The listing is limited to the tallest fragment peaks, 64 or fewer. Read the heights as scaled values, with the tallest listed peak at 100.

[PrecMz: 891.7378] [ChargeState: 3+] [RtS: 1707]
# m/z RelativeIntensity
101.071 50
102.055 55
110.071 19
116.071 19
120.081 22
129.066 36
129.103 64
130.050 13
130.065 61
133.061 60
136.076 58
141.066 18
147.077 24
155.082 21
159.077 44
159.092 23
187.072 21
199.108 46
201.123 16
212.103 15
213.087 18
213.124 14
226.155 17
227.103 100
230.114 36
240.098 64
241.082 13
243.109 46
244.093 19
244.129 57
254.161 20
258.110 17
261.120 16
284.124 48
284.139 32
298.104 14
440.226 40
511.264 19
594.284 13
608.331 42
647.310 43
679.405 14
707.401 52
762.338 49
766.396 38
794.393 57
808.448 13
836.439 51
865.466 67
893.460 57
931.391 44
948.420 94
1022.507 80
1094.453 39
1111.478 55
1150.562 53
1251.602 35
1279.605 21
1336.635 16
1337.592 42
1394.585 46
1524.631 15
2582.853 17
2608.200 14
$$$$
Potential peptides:
* GEPRAPWVEQEGPEYWDRETQN | confident
Precursor mass error: +0.9 ppm
Residues the ladder does not order: G1-E2, P6-W7, P13-E14, R18-T20
Peak identities: 101.071 (imm(Q)); 102.055 (imm(E)); 133.061 (y_1); 136.076 (imm(Y)); 155.082 (int. GP); 159.077 (a_2); 159.092 (imm(W)); 187.072 (b_2); 199.108 (int. EP-CO); 212.103 (b_4-NH3²⁺); 227.103 (int. EP); 230.114 (int. TQ); 240.098 (int. EQ-H2O); 243.109 (y_2-H2O); 244.093 (y_2-NH3); 254.161 (int. PR); 258.110 (int. EQ); 261.120 (y_2); 284.124 (b_3); 284.139 (int. PW); 440.226 (b_4); 511.264 (b_5); 608.331 (int. PRAPW); 647.310 (y_5); 707.401 (int. PRAPWV); 762.338 (y_6); 766.396 (a_7); 794.393 (b_7); 865.466 (a_8); 893.460 (b_8); 931.391 (y_7-NH3); 948.420 (y_7); 1022.507 (b_9); 1094.453 (y_8-NH3); 1111.478 (y_8); 1150.562 (b_10); 1279.605 (b_11); 1336.635 (b_12); 1337.592 (y_10); 1394.585 (y_11)

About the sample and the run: The sample was taken from Homo sapiens. The sample: strain: EBV-transformed B-lymphoblastoid cell line; material: cells; medium: RPMI with 10% fetal calf serum; extract: HLA-DQ bound peptides, anti-DQ affinity purification and acid elution; method: nano-LC C18, Q Exactive data-dependent acquisition, positive mode. Which fragmentation method? HCD.